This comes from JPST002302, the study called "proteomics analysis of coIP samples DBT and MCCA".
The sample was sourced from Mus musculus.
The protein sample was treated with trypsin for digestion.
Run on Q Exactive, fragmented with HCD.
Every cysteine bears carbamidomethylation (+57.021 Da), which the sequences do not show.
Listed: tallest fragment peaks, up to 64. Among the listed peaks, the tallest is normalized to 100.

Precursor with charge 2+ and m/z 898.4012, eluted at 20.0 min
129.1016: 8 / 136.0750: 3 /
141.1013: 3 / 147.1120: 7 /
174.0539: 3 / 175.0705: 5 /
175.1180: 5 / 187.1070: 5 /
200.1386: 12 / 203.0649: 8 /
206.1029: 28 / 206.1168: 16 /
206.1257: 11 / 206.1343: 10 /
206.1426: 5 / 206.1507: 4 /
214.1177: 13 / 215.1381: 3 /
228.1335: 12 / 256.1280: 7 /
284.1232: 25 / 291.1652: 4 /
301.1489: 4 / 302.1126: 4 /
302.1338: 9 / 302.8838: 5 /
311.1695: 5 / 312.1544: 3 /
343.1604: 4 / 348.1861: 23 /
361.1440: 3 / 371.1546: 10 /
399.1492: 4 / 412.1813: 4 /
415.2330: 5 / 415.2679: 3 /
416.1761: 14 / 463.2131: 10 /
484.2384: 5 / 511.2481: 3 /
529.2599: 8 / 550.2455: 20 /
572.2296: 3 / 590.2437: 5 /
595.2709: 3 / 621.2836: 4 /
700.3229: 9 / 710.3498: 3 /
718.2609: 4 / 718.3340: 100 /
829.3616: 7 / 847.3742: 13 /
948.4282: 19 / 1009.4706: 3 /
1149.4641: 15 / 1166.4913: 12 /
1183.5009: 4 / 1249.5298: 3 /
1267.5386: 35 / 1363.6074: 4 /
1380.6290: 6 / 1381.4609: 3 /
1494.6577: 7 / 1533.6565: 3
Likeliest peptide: DSVNLTW[+31.9898]TEPASDGGSK [good, 90%]
Modified residues: dioxidation on W7 | Chemical formula: C74H114N20O32 | Precursor mass error: -1.6 ppm | Matched intensity: 73% | Cleavages seen: 14 of 16 | Observed mass: 1794.788 Da | Stretches of unproven order: D1-S2, G15-S16
Peak identities:
y1-H2O: 129.1016
y1: 147.1120
a2: 175.0705
internal SV: 187.1070
internal NL-CO: 200.1386
b2: 203.0649
internal VN: 214.1177
internal LT: 215.1381
internal NL: 228.1335
internal PAS: 256.1280
b3-H2O: 284.1232
y3: 291.1652
internal SVN: 301.1489
b3: 302.1338
y4: 348.1861
internal PASD: 371.1546
b4-NH3: 399.1492
b4: 416.1761
y5: 463.2131
b5-H2O: 511.2481
b5: 529.2599
y6: 550.2455
y7: 621.2836
y8-H2O: 700.3229
y8: 718.3340
y9-H2O: 829.3616
y9: 847.3742
y10: 948.4282
y11-NH3: 1149.4641
y11: 1166.4913
y12-H2O: 1249.5298
y12: 1267.5386
y13-NH3: 1363.6074
y13: 1380.6290
y14: 1494.6577